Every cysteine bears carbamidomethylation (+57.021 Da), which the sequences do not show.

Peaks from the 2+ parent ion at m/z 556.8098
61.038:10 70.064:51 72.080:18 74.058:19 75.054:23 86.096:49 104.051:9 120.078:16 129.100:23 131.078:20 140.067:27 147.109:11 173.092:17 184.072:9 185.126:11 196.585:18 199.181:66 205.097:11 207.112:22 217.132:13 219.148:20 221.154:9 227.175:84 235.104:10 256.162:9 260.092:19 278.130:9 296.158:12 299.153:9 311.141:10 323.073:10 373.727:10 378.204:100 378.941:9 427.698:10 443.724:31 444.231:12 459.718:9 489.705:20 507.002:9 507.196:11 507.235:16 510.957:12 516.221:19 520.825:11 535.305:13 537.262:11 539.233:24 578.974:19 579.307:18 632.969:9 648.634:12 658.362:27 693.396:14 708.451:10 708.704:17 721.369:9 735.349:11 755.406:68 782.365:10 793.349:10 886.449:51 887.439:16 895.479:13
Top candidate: IIMPPSALDR - 90%
Modified residues: none | Formula: C49H85N13O14S | Calculated mass: 1111.6060 Da | Error: -0.8 ppm | Cleavages seen: 3 of 9 | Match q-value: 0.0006 | Protein match: Ubiquitin fusion degradation protein 1-like protein (L484_025270, W9SIS9) | Position in protein: 34-43 | Residues whose order the peaks leave open: P5-R10
Ions assigned: 658.36 [y6+]; 755.41 [y7+]; 378.20 [y7++]; 886.45 [y8+]; 443.72 [y8++]; 227.18 [b2+]; 199.18 [a2+]; 70.06 [immonium P]; 86.10 [immonium L/I]; 104.05 [immonium M]

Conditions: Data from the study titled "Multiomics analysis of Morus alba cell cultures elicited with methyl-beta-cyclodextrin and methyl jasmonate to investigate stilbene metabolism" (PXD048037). This one is from Morus alba. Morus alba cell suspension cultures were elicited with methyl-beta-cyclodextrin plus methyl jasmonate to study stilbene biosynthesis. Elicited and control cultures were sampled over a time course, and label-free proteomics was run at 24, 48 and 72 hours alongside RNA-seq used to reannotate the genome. Sample details: material: suspension culture cells; extract: total protein, phenol extraction, tryptic digest. Protease for the digest: trypsin. Instrument and fragmentation method: 6550 iFunnel Q-TOF LC/MS, CID.